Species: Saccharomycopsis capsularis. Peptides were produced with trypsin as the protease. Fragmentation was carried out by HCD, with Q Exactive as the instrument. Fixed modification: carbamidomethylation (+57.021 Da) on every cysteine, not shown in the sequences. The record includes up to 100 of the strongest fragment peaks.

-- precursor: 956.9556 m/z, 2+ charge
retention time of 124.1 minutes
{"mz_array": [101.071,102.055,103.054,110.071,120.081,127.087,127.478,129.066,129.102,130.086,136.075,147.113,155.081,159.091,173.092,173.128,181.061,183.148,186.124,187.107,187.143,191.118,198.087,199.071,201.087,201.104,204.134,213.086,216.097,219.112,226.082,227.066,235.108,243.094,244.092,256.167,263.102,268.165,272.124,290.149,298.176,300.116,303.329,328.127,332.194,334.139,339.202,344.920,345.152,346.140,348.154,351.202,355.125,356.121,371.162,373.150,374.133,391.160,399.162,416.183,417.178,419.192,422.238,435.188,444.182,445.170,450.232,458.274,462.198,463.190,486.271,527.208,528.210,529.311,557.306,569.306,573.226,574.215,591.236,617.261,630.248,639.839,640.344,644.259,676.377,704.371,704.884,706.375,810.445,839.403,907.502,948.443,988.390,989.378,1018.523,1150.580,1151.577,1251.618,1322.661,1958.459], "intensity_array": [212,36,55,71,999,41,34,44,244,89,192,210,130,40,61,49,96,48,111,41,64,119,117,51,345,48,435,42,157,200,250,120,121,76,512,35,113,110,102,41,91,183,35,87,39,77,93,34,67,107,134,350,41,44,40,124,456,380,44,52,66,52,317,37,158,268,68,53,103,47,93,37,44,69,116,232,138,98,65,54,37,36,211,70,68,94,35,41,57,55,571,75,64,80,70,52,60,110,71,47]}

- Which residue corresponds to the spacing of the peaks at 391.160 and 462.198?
  gap=71.038; residue=alanine (A); residue mass=71.037

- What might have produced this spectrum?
  QDFAEATNEPGLAFAFGK (confidence 99%)

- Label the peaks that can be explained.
  imm(F) (120.081), y9 (907.502), b2 (244.092), b3-17 (374.133), y2 (204.134), b3 (391.160), y3 (351.202), int AE (201.087), y4 (422.238), b4-17 (445.170), b2-18 (226.082), y1-18 (129.102), y5 (569.306), a1 (101.071), y6 (640.344), y1 (147.113), int FA (219.112), b4-18 (444.182), a2 (216.097), b5-18 (573.226), int FAE (348.154), int PG (155.081), b3-18 (373.150), int DF-28 (235.108), b2-17 (227.066), int FA-28 (191.118), int PGLAFA (557.306), int DF (263.102), y2-18 (186.124), int PGL (268.165), y12 (1251.618), b4 (462.198), int AEA (272.124), b5-17 (574.215), int PGLA (339.202), int PGLAF (486.271), y1-17 (130.086), b9-17 (989.378), int DFA (334.139), parent-17(2+) (948.443), y13 (1322.661), y10-18 (1018.523), b6-18 (644.259), b5 (591.236), b9-18 (988.390), int AT (173.092), y11 isotope (1151.577), y8 (810.445), y11 (1150.580), int FAEA (419.192), y2-17 (187.107), int PG-28 (127.087), int AFA (290.149), int LAF (332.194), imm(E) (102.055)

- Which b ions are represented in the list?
  b2, b3, b4 and b5.

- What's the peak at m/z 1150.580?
  m/z: 1150.580 | Ion: y11 | Description: the last 11 residues (NEPGLAFAFGK), charge 1+

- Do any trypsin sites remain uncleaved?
  Count: 0.